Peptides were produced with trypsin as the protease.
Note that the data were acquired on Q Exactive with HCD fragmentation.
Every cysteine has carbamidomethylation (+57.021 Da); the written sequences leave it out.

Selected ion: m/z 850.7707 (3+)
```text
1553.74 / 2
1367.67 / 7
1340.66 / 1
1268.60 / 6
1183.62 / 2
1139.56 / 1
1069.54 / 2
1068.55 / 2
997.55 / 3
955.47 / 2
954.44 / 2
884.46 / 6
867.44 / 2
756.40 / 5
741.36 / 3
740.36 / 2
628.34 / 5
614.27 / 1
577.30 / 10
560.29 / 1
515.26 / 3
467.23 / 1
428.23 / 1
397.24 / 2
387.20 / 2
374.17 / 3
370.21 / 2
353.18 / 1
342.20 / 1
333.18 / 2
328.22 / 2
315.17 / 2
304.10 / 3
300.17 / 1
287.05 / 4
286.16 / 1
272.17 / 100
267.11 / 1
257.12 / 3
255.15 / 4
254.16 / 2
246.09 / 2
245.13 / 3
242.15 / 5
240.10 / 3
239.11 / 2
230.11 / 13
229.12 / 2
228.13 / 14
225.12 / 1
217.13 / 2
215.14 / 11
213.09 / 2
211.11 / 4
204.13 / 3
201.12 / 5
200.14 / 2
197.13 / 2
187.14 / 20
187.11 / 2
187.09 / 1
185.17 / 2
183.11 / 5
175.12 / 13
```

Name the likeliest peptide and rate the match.
TLLSISEHEEEVWIQQLQDPR
How sure: 0.99

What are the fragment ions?
175.12 y1; 183.11 int. LS-H2O; 187.14 a2; 197.13 b2-H2O; 201.12 int. LS; 211.11 int. EV-H2O; 213.09 int. DP; 215.14 b2; 229.12 int. EV; 239.11 int. EH-CO; 242.15 int. IQ; 254.16 y2-H2O; 255.15 y2-NH3; 257.12 int. QQ; 267.11 int. EH; 272.17 y2; 286.16 int. VW; 300.17 int. WI; 328.22 b3; 370.21 int. IQQ; 387.20 y3; 397.24 b4-H2O; 428.23 int. WIQ; 467.23 int. ISEH; 515.26 y4; 628.34 y5; 756.40 y6; 867.44 y7-NH3; 884.46 y7; 997.55 y8; 1139.56 b10; 1183.62 y9; 1268.60 b11; 1367.67 b12; 1553.74 b13

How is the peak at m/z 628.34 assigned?
You are looking at y5 at m/z 628.34, which corresponds to the last 5 residues (LQDPR), charge 1+.